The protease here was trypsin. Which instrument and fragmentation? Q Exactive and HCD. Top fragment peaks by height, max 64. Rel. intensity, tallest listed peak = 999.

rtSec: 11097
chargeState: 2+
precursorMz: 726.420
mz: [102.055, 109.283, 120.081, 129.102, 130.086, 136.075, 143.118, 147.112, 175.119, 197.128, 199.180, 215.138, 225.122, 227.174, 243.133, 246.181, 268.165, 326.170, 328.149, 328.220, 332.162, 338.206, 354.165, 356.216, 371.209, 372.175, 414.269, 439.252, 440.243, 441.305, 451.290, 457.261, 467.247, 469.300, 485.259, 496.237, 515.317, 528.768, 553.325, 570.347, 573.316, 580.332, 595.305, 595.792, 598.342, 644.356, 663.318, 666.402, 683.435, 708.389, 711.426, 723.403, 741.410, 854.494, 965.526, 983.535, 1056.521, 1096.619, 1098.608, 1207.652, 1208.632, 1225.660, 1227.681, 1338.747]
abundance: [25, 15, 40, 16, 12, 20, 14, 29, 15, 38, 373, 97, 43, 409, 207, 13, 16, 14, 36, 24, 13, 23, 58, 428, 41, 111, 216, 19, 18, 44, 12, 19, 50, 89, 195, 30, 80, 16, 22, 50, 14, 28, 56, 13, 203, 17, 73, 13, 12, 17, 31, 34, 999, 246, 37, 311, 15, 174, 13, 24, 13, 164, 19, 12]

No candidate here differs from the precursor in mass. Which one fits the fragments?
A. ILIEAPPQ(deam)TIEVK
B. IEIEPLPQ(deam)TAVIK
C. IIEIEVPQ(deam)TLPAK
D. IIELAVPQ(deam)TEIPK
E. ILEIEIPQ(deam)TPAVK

Answer E: ILEIEIPQ(deam)TPAVK. Matched b and y ions stand at 7 for A, 6 for B, 10 for C, 8 for D and 17 for E.

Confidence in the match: near certain, 99%
Peak annotations:
741.410	y7
356.216	b3
227.174	b2
199.180	a2
983.535	y9
854.494	y8
414.269	y4
243.133	int(LE)
598.342	b5
485.259	int(LEIE)
1096.619	y10
1225.660	y11
372.175	int(EIE)
215.138	int(LE-CO)
469.300	b4
515.317	y5
354.165	int(EIE-H2O)
595.305	int(PQ(deam)TPAV)
570.347	a5
441.305	a4
225.122	int(LE-H2O)
371.209	y7 2+
965.526	y9-H2O
328.149	int(PQ(deam)T)
723.403	y7-H2O
711.426	b6
496.237	int(PQ(deam)TPA)
147.112	y1
580.332	b5-H2O
102.055	E immonium
328.220	a3
1207.652	y11-H2O
338.206	b3-H2O
644.356	y6
129.102	y1-H2O
268.165	int(PAV)
1208.632	y11-NH3
246.181	y2
451.290	b4-H2O
683.435	a6
1338.747	y12
130.086	y1-NH3